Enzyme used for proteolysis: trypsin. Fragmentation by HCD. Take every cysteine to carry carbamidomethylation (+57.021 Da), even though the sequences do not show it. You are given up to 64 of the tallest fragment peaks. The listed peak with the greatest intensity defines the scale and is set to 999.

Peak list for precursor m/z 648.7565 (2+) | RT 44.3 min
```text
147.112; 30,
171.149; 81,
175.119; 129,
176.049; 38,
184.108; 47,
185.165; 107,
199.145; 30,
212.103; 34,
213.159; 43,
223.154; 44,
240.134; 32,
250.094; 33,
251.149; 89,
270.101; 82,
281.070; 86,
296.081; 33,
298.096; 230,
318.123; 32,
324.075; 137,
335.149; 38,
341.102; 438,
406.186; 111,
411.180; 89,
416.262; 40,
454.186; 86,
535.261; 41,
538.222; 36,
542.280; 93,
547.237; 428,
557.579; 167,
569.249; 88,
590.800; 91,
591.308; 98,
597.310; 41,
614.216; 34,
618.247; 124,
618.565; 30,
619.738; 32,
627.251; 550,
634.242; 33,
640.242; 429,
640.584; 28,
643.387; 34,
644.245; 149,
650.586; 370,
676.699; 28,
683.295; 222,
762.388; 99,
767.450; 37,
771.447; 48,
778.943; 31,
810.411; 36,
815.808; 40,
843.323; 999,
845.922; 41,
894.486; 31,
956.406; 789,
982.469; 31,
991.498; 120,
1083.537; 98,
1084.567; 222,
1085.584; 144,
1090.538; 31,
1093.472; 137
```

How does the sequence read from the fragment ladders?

The neutral mass calculated from the precursor m/z 648.7565 and charge 2+ is 1295.498 Da.

Beginning at water plus a proton (19.018), read the y ions from the C-terminus:
y1 175.119: +156.101 = R
y2 335.149: +160.030 = C(+57.02)
y3 406.186: +71.037 = A
y4 569.249: +163.063 = Y
y5 683.295: +114.046 = N
y6 843.323: +160.028 = C(+57.02)
y7 956.406: +113.083 = L/I
y8 1093.472: +137.066 = H
Final y -> MH+: 203.03 = C(+57.02) with the terminal +43.01

b fragments, read from the N-terminus, starting with one proton (1.007):
b? 341.102: +340.095 = residues left unassigned
b? 454.186: +113.084 = L/I
b? 614.216: +160.030 = C(+57.02)

The matched peptide is (carb)-CHLCNYACR, calculated mass 1295.496 Da. Caveat: nothing in these steps tells L from I.

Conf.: very strong, 99%
Interpreted peaks: 175.119 y1+; 176.049 a1+; 223.154 int(HL-CO); 251.149 int(HL); 318.123 y2-NH3+; 335.149 y2+; 341.102 b2+; 406.186 y3+; 411.180 int(HLC); 454.186 b3+; 547.237 y8++; 569.249 y4+; 614.216 b4+; 640.242 parent-NH3++; 683.295 y5+; 843.323 y6+; 956.406 y7+; 1093.472 y8+